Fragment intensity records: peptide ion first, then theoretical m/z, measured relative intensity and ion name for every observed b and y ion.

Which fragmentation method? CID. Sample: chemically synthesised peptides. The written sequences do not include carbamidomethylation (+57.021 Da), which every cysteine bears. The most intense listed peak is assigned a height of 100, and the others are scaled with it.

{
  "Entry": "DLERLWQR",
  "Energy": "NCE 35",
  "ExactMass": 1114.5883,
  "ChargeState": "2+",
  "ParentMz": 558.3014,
  "x": [941.4839, 813.4254, 627.3461, 602.3409, 514.2620, 500.7880, 489.2568, 471.2456, 444.2459, 379.7246, 303.1775, 229.1183, 175.1190],
  "RelativeIntensity": [11, 6, 3, 8, 3, 100, 7, 1, 2, 20, 2, 1, 3],
  "ion": ["b7", "b6", "b5", "y4", "b4", "y7^2", "y3", "b7^2", "y6^2", "y5^2", "y2", "b2", "y1"]
}

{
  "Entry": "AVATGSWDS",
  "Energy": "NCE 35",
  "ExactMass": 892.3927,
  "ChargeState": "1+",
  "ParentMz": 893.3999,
  "x": [822.3629, 788.3574, 723.2944, 673.3304, 652.2573, 551.2096, 494.1881, 487.2511, 407.1561, 400.2191, 343.1976],
  "RelativeIntensity": [3, 100, 85, 34, 96, 9, 3, 14, 7, 4, 3],
  "ion": ["y8", "b8", "y7", "b7", "y6", "y5", "y4", "b6", "y3", "b5", "b4"]
}

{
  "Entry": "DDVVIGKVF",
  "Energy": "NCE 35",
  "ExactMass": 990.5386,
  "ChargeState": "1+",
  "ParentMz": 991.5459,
  "x": [876.5189, 826.4669, 761.4920, 727.3985, 662.4236, 599.3035, 563.3552, 542.2820, 450.2711, 429.1980, 393.2496, 330.1296],
  "RelativeIntensity": [6, 100, 12, 11, 3, 10, 7, 16, 7, 13, 2, 6],
  "ion": ["y8", "b8", "y7", "b7", "y6", "b6", "y5", "b5", "y4", "b4", "y3", "b3"]
}

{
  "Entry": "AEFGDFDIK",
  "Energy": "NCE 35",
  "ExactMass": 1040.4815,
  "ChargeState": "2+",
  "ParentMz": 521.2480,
  "x": [895.3832, 841.4091, 782.2991, 694.3406, 637.3192, 485.7295, 421.2082, 405.1768, 375.2238, 348.1554, 260.1969, 201.0870],
  "RelativeIntensity": [4, 100, 8, 29, 4, 2, 22, 2, 2, 8, 8, 33],
  "ion": ["b8", "y7", "b7", "y6", "y5", "y8^2", "y7^2", "b4", "y3", "b3", "y2", "b2"]
}

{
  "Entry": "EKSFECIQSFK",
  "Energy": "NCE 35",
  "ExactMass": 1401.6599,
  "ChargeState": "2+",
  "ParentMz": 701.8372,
  "x": [1256.5616, 1145.5295, 1109.4932, 1058.4976, 1022.4612, 911.4291, 894.4026, 782.3865, 637.3159, 622.3559, 621.2878, 509.2718, 492.2453, 381.2133, 345.1768, 294.1812, 258.1448],
  "RelativeIntensity": [7, 100, 4, 33, 11, 30, 7, 44, 22, 11, 7, 15, 7, 19, 4, 4, 7],
  "ion": ["b10", "y9", "b9", "y8", "b8", "y7", "b7", "y6", "y10^2", "y5", "b5", "y4", "b4", "y3", "b3", "y2", "b2"]
}

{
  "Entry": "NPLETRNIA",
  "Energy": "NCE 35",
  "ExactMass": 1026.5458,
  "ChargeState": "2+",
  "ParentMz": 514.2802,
  "x": [825.4213, 816.4574, 711.3784, 703.3734, 574.3307, 555.2773, 473.2831, 469.7563, 457.2587, 454.2296, 413.2143, 408.7323, 325.1870, 317.1819, 212.1030, 203.1390],
  "RelativeIntensity": [17, 7, 3, 21, 19, 2, 4, 100, 22, 10, 24, 10, 9, 1, 5, 2],
  "ion": ["b7", "y7", "b6", "y6", "y5", "b5", "y4", "b8^2", "y8^2", "b4", "b7^2", "y7^2", "b3", "y3", "b2", "y2"]
}

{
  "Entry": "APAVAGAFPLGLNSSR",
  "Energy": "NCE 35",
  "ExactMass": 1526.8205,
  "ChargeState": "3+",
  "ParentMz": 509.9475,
  "x": [1065.6091, 952.5251, 895.5036, 843.4683, 782.4196, 746.4155, 728.8990, 685.3668, 680.3726, 644.8541, 633.3315, 595.3198, 576.3100, 559.8013, 538.2984, 531.2905, 495.7720, 467.2613, 463.2259, 422.2378, 410.2398, 373.7114, 349.1830, 339.2027, 317.1694, 288.6586, 262.1510, 240.1343, 175.1190, 169.0972],
  "RelativeIntensity": [1, 47, 26, 11, 3, 14, 16, 100, 8, 7, 65, 16, 20, 11, 28, 6, 25, 10, 76, 84, 17, 5, 7, 18, 11, 7, 8, 3, 7, 2],
  "ion": ["b12", "b11", "b10", "y8", "b9", "y7", "y15^2", "b8", "y14^2", "y13^2", "y6", "y12^2", "y5", "y11^2", "b7", "y10^2", "y9^2", "b6", "y4", "y8^2", "b5", "y7^2", "y3", "b4", "y6^2", "y5^2", "y2", "b3", "y1", "b2"]
}

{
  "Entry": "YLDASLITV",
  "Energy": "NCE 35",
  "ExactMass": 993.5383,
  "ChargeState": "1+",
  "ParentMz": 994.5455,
  "x": [877.4666, 831.4822, 776.4189, 718.3981, 663.3348, 550.2507, 532.3341, 463.2187, 392.1816],
  "RelativeIntensity": [44, 1, 100, 2, 52, 7, 5, 6, 7],
  "ion": ["b8", "y8", "b7", "y7", "b6", "b5", "y5", "b4", "b3"]
}

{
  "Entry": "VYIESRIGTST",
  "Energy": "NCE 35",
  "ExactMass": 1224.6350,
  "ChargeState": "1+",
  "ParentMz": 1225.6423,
  "x": [1126.5739, 1106.5841, 1019.5520, 963.5106, 918.5043, 861.4828, 850.4265, 748.3988, 721.3839, 634.3519, 592.2977, 505.2657, 478.2508, 376.2231],
  "RelativeIntensity": [3, 23, 4, 4, 2, 5, 3, 26, 100, 3, 2, 3, 2, 2],
  "ion": ["y10", "b10", "b9", "y9", "b8", "b7", "y8", "b6", "y7", "y6", "b5", "b4", "y5", "b3"]
}

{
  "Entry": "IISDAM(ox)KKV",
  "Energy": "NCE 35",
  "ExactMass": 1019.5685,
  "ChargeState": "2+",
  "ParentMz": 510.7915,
  "x": [907.4918, 903.4968, 794.4077, 775.4019, 707.3756, 647.3069, 592.3487, 521.3116, 454.2495, 452.2520, 429.2344, 397.7075, 374.2762, 314.2074, 296.6780, 246.1812, 227.1754],
  "RelativeIntensity": [2, 2, 100, 4, 7, 2, 14, 2, 24, 13, 8, 44, 2, 3, 2, 3, 26],
  "ion": ["y8", "b8", "y7", "b7", "y6", "b6", "y5", "y4", "y8^2", "b8^2", "b4", "y7^2", "y3", "b3", "y5^2", "y2", "b2"]
}

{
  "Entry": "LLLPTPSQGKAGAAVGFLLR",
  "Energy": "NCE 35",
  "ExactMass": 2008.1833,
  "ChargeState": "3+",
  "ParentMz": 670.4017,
  "x": [892.0149, 835.4728, 786.9465, 775.4825, 736.4226, 704.4454, 702.9141, 653.3799, 617.8613, 605.3770, 551.8402, 538.3599, 340.2595, 227.1754],
  "RelativeIntensity": [19, 100, 2, 1, 7, 2, 3, 2, 1, 5, 2, 1, 7, 7],
  "ion": ["y18^2", "y17^2", "y16^2", "y7", "y15^2", "y6", "b15^2", "b14^2", "b13^2", "y5", "y11^2", "b5", "b3", "b2"]
}

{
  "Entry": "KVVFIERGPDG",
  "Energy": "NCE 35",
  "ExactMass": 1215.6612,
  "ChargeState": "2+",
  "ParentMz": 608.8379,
  "x": [1088.5735, 989.5051, 929.5567, 890.4366, 872.5353, 743.3682, 716.4341, 630.2842, 587.3915, 571.3218, 513.8083, 501.2416, 495.2562, 474.3075, 436.7713, 345.1405, 327.2391, 288.1190, 228.1707],
  "RelativeIntensity": [42, 100, 4, 74, 11, 38, 7, 29, 13, 86, 4, 16, 2, 9, 1, 5, 11, 2, 7],
  "ion": ["y10", "y9", "b8", "y8", "b7", "y7", "b6", "y6", "b5", "b10^2", "b9^2", "y5", "y9^2", "b4", "b7^2", "y4", "b3", "y3", "b2"]
}

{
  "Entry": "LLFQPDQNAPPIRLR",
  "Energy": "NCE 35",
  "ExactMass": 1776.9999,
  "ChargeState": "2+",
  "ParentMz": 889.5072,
  "x": [1603.8955, 1490.8114, 1334.7103, 1276.7120, 1221.6262, 1179.6593, 1124.5735, 1064.6323, 1027.5208, 956.4836, 936.5737, 842.4407, 832.9652, 822.5308, 802.4514, 776.4232, 751.4937, 745.9094, 714.3821, 702.8890, 654.4410, 638.8597, 599.3552, 590.3333, 557.3882, 532.8198, 502.3024, 468.7905, 444.3041, 411.7690, 374.2438, 288.2030],
  "RelativeIntensity": [13, 3, 1, 6, 1, 2, 3, 48, 7, 3, 5, 4, 13, 10, 6, 25, 31, 4, 11, 8, 4, 21, 3, 2, 2, 100, 9, 3, 2, 3, 5, 3],
  "ion": ["b14", "b13", "b12", "y11", "b11", "y10", "b10", "y9", "b9", "b8", "y8", "b7", "y14^2", "y7", "b14^2", "y13^2", "y6", "b13^2", "b6", "y12^2", "y5", "y11^2", "b5", "y10^2", "y4", "y9^2", "b4", "y8^2", "y3", "y7^2", "b3", "y2"]
}